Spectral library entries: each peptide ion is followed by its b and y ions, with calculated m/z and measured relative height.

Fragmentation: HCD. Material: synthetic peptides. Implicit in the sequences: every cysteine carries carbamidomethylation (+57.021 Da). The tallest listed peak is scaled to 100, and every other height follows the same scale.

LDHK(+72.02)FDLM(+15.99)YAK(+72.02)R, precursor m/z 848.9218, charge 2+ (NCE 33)
175.12 68 y(1)
229.12 5 b(2)
366.18 100 b(3)
375.24 19 y(2)
446.27 20 y(3)
566.29 56 b(4)
609.34 30 y(4)
713.36 21 b(5)
734.87 37 y(10)²⁺
756.37 11 y(5)
792.38 13 y(11)²⁺
828.39 33 b(6)
869.45 23 y(6)
941.47 17 b(7)
984.48 35 y(7)
1088.51 6 b(8)
1131.55 84 y(8)
1251.57 3 b(9)
1331.67 39 y(9)

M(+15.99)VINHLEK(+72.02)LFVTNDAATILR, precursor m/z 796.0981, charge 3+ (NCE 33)
175.12 42 y(1)
247.11 6 b(2)
288.20 9 y(2)
360.20 4 b(3)
401.29 7 y(3)
437.24 3 y(8)²⁺
502.33 16 y(4)
527.27 86 b(8)²⁺
573.37 24 y(5)
583.82 12 b(9)²⁺
611.30 5 b(5)
644.41 54 y(6)
724.38 11 b(6)
759.44 30 y(7)
853.42 35 b(7)
873.48 46 y(8)
974.53 100 y(9)
1053.54 53 b(8)
1073.59 48 y(10)
1166.62 40 b(9)
1220.66 28 y(11)
1313.69 11 b(10)
1333.75 4 y(12)
1412.76 5 b(11)

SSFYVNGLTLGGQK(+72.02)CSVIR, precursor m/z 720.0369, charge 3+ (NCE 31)
175.07 26 b(2)
175.12 89 y(1)
288.20 80 y(2)
317.67 3 y(5)²⁺
322.14 58 b(3)
387.27 15 y(3)
474.30 64 y(4)
485.20 60 b(4)
510.27 2 y(8)²⁺
538.78 13 y(9)²⁺
584.27 25 b(5)
698.31 6 b(6)
730.90 16 y(13)²⁺
755.34 19 b(7)
868.42 3 b(8)
918.99 1 y(16)²⁺
935.95 2 b(17)²⁺
962.51 1 y(7)
969.47 4 b(9)
1019.53 21 y(8)
1076.55 100 y(9)
1189.64 1 y(10)
1460.79 1 y(13)

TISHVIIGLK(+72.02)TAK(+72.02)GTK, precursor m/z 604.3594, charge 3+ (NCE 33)
147.11 21 y(1)
215.14 5 b(2)
248.16 5 y(2)
269.65 1 b(5)²⁺
288.67 1 y(5)²⁺
302.17 5 b(3)
305.18 24 y(3)
339.20 4 y(6)²⁺
439.23 11 b(4)
439.25 12 y(7)²⁺
495.80 2 y(8)²⁺
505.30 27 y(4)
538.30 52 b(5)
576.34 33 y(5)
651.38 39 b(6)
677.38 100 y(6)
764.47 16 b(7)
821.49 36 b(8)
877.50 45 y(7)
934.57 22 b(9)
990.58 5 y(8)
1047.60 14 y(9)
1160.69 2 y(10)
1273.77 2 y(11)

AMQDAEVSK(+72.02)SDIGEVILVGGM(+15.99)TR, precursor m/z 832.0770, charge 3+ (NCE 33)
175.12 14 y(1)
203.08 8 b(2)
212.10 2 y(3)²⁺
269.13 2 y(5)²⁺
276.17 6 y(2)
331.14 9 b(3)
423.20 3 y(3)
446.17 10 b(4)
480.22 23 y(4)
517.21 8 b(5)
537.24 100 y(5)
574.31 2 y(11)²⁺
636.31 72 y(6)
646.25 23 b(6)
702.82 3 b(13)²⁺
745.32 27 b(7)
749.40 57 y(7)
767.34 2 b(14)²⁺
831.94 2 y(15)²⁺
832.35 4 b(8)
862.48 37 y(8)
961.55 11 y(9)
1032.47 10 b(9)
1090.59 3 y(10)
1119.50 2 b(10)
1147.61 14 y(11)
1234.53 12 b(11)
1347.61 6 b(12)
1404.63 2 b(13)
1462.76 3 y(14)
1533.67 7 b(14)
1632.74 3 b(15)

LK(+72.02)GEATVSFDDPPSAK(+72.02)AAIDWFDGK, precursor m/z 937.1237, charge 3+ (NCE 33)
147.11 21 y(1)
204.13 67 y(2)
314.21 43 b(2)
319.16 69 y(3)
371.23 11 b(3)
466.23 60 y(4)
500.27 24 b(4)
571.31 25 b(5)
652.31 71 y(5)
672.36 17 b(6)
739.37 23 y(13)²⁺
767.34 77 y(6)
771.42 28 b(7)
787.90 100 y(14)²⁺
858.46 6 b(8)
880.42 36 y(7)
951.46 57 y(8)
1022.49 65 y(9)
1120.55 8 b(10)
1222.61 30 y(10)
1235.58 30 b(11)
1293.65 18 y(11)
1380.68 19 y(12)
1477.73 41 y(13)
1574.78 17 y(14)

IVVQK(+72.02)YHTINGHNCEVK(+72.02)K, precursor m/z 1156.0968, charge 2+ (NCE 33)
213.16 69 b(2)
347.23 100 y(2)
575.34 29 y(4)
640.40 36 b(5)
940.53 47 b(7)
1268.70 29 b(10)

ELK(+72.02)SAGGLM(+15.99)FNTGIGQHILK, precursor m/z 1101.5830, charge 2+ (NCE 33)
260.20 13 y(2)
658.34 94 b(6)
1374.72 33 y(12)
1544.83 100 y(14)

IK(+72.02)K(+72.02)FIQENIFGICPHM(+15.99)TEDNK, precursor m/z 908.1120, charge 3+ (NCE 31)
131.08 1 y(2)²⁺
147.11 15 y(1)
253.12 1 y(4)²⁺
261.16 60 y(2)
314.21 100 b(2)
331.20 3 b(4)²⁺
376.18 16 y(3)
445.69 3 y(7)²⁺
451.77 13 b(6)²⁺
505.23 5 y(4)
514.32 64 b(3)
516.29 4 b(7)²⁺
573.31 16 b(8)²⁺
606.27 24 y(5)
629.86 1 b(9)²⁺
630.77 3 y(10)²⁺
661.39 16 b(4)
731.90 3 b(11)²⁺
753.31 5 y(6)
774.48 21 b(5)
788.44 20 b(12)²⁺
890.37 29 y(7)
902.53 7 b(6)
910.90 4 y(15)²⁺
987.42 41 y(8)
1031.58 5 b(7)
1145.62 1 b(8)
1258.70 4 b(9)
1317.56 5 y(11)
1575.88 1 b(12)

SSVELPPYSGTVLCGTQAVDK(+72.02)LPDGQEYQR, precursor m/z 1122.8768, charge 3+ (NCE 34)
175.12 17 y(1)
274.14 4 b(3)
298.15 5 y(4)²⁺
403.18 12 b(4)
466.24 5 y(3)
496.73 7 y(8)²⁺
780.36 36 y(6)
895.39 6 y(7)
992.44 100 y(8)
1105.53 19 y(9)
1305.64 12 y(10)
1420.67 16 y(11)
1519.74 4 y(12)
1590.78 6 y(13)

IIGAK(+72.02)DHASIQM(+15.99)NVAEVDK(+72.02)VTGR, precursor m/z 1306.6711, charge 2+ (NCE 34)
175.12 18 y(1)
227.18 7 b(2)
232.14 17 y(2)
284.20 10 b(3)
333.19 34 y(3)
432.26 19 y(4)
555.35 10 b(5)
632.37 100 y(5)
670.38 15 b(6)
747.40 28 y(6)
807.44 47 b(7)
846.47 30 y(7)
878.47 62 b(8)
965.51 42 b(9)
971.99 16 y(17)²⁺
975.51 25 y(8)
1046.55 51 y(9)
1078.59 29 b(10)
1129.56 7 y(19)²⁺
1145.62 16 y(10)
1193.59 13 y(21)²⁺
1206.65 17 b(11)
1259.66 25 y(11)
1406.69 9 y(12)
1534.75 15 y(13)
1566.79 12 b(14)
1647.84 9 y(14)
1734.87 16 y(15)
1805.91 21 y(16)

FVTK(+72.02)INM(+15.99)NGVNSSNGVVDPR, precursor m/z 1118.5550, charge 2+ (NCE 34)
175.12 8 y(1)
247.14 6 b(2)
272.17 100 y(2)
348.19 2 b(3)
387.20 1 y(3)
486.27 1 y(4)
548.31 3 b(4)
642.36 2 y(6)
661.39 1 b(5)
756.40 2 y(7)
775.43 1 b(6)
843.43 2 y(8)
930.46 2 y(9)
1044.51 4 y(10)
1143.58 1 y(11)
1200.60 2 y(12)
1314.64 2 y(13)
1461.68 1 y(14)
1575.72 1 y(15)
1688.80 1 y(16)